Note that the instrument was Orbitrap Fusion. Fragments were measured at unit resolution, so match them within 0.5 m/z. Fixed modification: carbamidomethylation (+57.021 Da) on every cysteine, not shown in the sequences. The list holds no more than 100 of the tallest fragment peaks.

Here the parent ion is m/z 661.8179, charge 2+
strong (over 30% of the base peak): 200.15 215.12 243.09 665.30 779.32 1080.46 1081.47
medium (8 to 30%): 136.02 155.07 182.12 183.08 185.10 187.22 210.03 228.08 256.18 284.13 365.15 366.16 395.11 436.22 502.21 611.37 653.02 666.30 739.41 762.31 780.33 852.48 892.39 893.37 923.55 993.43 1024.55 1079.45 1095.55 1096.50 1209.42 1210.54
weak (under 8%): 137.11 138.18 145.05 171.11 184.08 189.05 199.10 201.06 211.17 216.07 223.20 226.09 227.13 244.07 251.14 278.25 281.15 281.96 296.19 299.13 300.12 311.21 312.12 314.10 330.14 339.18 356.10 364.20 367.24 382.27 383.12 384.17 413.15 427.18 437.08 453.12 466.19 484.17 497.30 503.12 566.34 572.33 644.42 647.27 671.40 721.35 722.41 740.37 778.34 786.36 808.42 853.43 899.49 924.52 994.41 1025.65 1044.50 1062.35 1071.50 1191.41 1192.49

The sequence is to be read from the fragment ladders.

The precursor at m/z 661.8179, charge 2+, has a neutral mass of 1321.621 Da.

y series read C-terminus first; origin at water plus a proton (19.018):
y? 185.10: +166.08 = a gap that this step does not resolve
y? 314.10: +129.00 = E
y? 502.21: +188.11 = a gap that fits G + M, or S + T (order open)
y? 665.30: +163.09 = Y
y? 779.32: +114.02 = N
y? 892.39: +113.07 = L/I
y? 993.43: +101.04 = T
y? 1080.46: +87.03 = S
y? 1209.42: +128.96 = E
The last y ion falls 113.21 short of MH+, which corresponds to L/I

b ladder, starting at 1.007 for a proton, read from the N-terminus:
b2 243.09: +242.08 = a gap that fits E + L/I, or K/Q + N (order open)
b3 330.14: +87.05 = S

Reading, N- to C-terminus: LESTLNY<188.11>E<166.08> (unresolved stretches are given as masses). Any L could be I.

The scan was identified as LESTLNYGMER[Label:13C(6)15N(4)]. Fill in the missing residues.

The gap of 188.11 is GM, calculated 188.062.
The gap of 166.08 is R[Label:13C(6)15N(4)], calculated 166.109.
Calculated mass 1321.621 Da; observed 1321.621 Da.

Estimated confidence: 0.99
Annotated peaks: immonium Y at 136.02 | y1 at 185.10 | a2 at 215.12 | b2 at 243.09 | y2-H2O at 296.19 | b3-H2O at 312.12 | y2 at 314.10 | b3 at 330.14 | b4-H2O at 413.15 | y3-H2O at 427.18 | y4-H2O at 484.17 | y4 at 502.21 | y4 13C at 503.12 | y5-H2O at 647.27 | precursor-H2O(2+) at 653.02 | y5 at 665.30 | y5 13C at 666.30 | y6-NH3 at 762.31 | y6 at 779.32 | y6 13C at 780.33 | y7 at 892.39 | y7 13C at 893.37 | y8 at 993.43 | y8 13C at 994.41 | y9 at 1080.46 | y9 13C at 1081.47 | y10-H2O at 1191.41 | y10-NH3 at 1192.49 | y10 at 1209.42 | y10 13C at 1210.54